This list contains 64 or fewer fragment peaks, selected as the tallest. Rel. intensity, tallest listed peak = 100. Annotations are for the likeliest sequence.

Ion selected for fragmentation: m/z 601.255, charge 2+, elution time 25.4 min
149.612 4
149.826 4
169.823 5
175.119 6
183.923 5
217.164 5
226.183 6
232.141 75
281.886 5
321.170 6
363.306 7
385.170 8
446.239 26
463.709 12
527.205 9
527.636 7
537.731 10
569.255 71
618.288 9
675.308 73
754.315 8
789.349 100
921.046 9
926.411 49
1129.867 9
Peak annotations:
789.349 → y8
232.141 → y2
675.308 → y7
569.255 → prec-CH4SO++
926.411 → y9
446.239 → y4
463.709 → y9++
527.205 → b5
618.288 → y6
175.119 → y1
Peptide candidates:
* GAM[Oxidation]HNGGDVDGR [confident, 99%]
Modified residues: oxidation on M3 | Elemental formula: C45H72N18O19S | Theoretical neutral mass: 1200.4942 Da | Explained intensity: 81% | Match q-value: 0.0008

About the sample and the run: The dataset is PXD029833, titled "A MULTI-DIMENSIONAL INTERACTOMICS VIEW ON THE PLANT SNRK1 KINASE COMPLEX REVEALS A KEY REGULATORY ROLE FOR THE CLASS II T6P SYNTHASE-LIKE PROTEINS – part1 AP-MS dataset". The origin of the sample is Arabidopsis thaliana. For digestion, trypsin was used.